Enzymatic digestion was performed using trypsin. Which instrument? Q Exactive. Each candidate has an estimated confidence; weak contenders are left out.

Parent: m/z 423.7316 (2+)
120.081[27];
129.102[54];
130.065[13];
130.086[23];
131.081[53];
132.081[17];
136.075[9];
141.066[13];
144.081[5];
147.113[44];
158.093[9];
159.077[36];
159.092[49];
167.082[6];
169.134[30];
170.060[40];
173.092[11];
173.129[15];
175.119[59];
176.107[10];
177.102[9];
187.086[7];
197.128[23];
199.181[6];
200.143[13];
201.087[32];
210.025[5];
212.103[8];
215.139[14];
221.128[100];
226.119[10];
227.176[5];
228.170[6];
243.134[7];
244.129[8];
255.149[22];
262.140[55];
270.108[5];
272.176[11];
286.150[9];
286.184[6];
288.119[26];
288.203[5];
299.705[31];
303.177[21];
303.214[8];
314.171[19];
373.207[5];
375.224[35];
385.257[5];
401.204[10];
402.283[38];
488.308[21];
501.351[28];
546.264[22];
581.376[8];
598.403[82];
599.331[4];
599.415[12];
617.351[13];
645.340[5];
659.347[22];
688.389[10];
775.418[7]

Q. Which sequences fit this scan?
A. ASAEILDK
P(correct): 99%

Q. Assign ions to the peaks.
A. 129.102 y1-H2O | 130.086 y1-NH3 | 131.081 a2 | 141.066 b2-H2O | 147.113 y1 | 159.077 b2 | 212.103 b3-H2O | 244.129 y2-H2O | 262.140 y2 | 270.108 internal SAE-H2O | 288.119 internal SAE | 314.171 internal AEI | 375.224 y3 | 401.204 internal SAEI | 488.308 y4 | 617.351 y5 | 688.389 y6 | 775.418 y7

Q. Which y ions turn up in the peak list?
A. y1, y2, y3, y4, y5, y6 and y7.

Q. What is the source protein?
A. Flavin reductase like domain-containing protein (TDE_2093, Q73KX4), residues 4 to 11.

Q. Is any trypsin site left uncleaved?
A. The peptide contains none.